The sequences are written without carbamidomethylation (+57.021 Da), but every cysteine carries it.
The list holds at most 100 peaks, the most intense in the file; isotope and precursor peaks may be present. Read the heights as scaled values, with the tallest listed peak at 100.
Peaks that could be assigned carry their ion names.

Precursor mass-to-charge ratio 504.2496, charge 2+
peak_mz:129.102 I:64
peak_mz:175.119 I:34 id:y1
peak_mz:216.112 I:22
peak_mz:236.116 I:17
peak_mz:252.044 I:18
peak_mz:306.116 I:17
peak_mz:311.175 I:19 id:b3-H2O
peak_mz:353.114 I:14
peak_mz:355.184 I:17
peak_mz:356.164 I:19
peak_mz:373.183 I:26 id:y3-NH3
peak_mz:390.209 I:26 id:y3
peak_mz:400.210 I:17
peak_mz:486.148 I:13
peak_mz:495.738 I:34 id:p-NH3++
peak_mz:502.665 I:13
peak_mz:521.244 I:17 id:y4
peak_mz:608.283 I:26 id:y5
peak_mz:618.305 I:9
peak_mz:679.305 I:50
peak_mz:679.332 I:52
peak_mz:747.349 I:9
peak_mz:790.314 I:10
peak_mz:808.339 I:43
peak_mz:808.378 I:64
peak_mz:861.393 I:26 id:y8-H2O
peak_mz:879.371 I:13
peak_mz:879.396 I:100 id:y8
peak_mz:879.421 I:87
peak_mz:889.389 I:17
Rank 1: KAEASMSQR
Conf.: 99%
Other contenders: none
PTMs: none
Theoretical neutral mass: 1006.4866 Da
Precursor error: -1.9 ppm
Cleavages seen: 5 of 8
Observed mass: 1006.485 Da

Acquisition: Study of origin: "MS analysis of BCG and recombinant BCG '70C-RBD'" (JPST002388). The peptides come from proteins digested with trypsin. MS/MS acquired on TripleTOF 5600.